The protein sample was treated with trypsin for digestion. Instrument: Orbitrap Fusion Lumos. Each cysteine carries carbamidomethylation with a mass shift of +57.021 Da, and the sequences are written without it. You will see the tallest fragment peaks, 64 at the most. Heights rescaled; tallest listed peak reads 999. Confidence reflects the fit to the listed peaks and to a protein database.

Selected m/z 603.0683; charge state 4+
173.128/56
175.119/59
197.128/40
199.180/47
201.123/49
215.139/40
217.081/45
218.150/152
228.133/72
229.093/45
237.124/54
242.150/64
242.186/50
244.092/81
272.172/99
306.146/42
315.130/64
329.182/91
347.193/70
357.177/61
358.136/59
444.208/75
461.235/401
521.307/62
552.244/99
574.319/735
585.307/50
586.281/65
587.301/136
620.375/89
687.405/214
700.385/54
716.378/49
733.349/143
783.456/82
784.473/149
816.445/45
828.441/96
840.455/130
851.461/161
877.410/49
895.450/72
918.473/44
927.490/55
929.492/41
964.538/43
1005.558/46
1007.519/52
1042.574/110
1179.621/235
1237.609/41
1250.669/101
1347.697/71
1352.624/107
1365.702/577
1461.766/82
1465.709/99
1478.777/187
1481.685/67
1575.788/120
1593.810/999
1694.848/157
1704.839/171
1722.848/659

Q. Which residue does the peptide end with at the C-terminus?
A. Lysine, symbol K.

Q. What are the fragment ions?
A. 218.15 [y2 +AK]; 347.19 [y3 +E]; 461.24 [y4 +N]; 574.32 [y5 +L]; 687.41 [y6 +L]; 816.45 [y7 +E]; 242.19 [b2 +KL]; 587.30 [b5 +ESE]; 700.39 [b6 +L]; 828.44 [b7 +Q]; 929.49 [b8 +T]; 1042.57 [b9 +L]; 1179.62 [b10 +H]; 1250.67 [b11 +A]; 1365.70 [b12 +D]; 1478.78 [b13 +L]; 1593.81 [b14 +D]; 1722.85 [b15 +E]; 918.47 [b16++ +L]; 201.12 [y2-NH3]; 329.18 [y3-H2O]; 444.21 [y4-NH3]; 1347.70 [b12-H2O]; 1461.77 [b13-NH3]; 1575.79 [b14-H2O]; 1704.84 [b15-H2O]; 1694.85 [a15]; 197.13 [int. TL-H2O]; 215.14 [int. TL]; 217.08 [int. ES]; 228.13 [int. LN]; 242.15 [int. LQ]; 244.09 [int. NE]; 315.13 [int. NEA]; 357.18 [int. LNE]

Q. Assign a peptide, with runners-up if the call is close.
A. KLESELQTLHADLDELLNEAK 99%

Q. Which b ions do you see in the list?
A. b2, b5, b6, b7, b8, b9, b10, b11, b12, b13, b14, b15 and b16.